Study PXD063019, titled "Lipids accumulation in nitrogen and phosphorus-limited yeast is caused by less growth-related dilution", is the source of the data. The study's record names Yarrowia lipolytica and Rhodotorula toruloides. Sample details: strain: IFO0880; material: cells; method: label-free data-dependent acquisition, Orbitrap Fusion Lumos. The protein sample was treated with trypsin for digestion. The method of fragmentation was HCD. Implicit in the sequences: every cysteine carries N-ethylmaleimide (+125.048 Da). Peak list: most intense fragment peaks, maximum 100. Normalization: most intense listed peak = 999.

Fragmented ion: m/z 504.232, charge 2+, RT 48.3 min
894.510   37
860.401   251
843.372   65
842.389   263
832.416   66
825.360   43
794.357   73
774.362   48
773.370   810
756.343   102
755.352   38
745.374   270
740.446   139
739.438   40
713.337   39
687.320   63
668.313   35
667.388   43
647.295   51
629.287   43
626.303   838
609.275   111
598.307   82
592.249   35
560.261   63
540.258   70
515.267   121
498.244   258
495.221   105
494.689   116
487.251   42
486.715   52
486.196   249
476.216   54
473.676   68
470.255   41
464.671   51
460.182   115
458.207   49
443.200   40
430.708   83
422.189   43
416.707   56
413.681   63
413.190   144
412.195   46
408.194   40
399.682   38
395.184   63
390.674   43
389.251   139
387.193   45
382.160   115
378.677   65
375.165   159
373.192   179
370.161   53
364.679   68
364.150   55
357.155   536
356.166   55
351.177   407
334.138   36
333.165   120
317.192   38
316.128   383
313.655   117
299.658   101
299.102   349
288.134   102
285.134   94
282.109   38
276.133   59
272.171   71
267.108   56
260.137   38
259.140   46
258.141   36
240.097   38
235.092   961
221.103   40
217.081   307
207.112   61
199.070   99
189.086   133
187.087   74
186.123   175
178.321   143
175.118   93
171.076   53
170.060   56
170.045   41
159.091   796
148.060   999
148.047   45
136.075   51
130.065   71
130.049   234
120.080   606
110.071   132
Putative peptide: NVHFQFSE (confidence 99%)
Mods: none; Elemental formula: C46H62N12O14; Theoretical neutral mass: 1006.4508 Da; Explained intensity: 55%
Interpreted peaks: 110.071 H immonium | 120.080 F immonium | 130.049 y1-H2O | 148.060 y1 | 186.123 a2 | 217.081 y2-H2O | 235.092 y2 | 276.133 internal-FQ | 285.134 internal-HF | 313.655 b5^2 | 333.165 b3-H2O | 351.177 b3 | 364.150 y3-H2O | 378.677 b6-NH3^2 | 382.160 y3 | 387.193 b6^2 | 413.190 internal-HFQ | 422.189 b7-NH3^2 | 430.708 b7^2 | 495.221 prec-H2O^2 | 498.244 b4 | 560.261 internal-HFQF | 598.307 a5 | 609.275 b5-NH3 | 626.303 b5 | 745.374 a6 | 756.343 b6-NH3 | 773.370 b6 | 842.389 b7-H2O | 843.372 b7-NH3 | 860.401 b7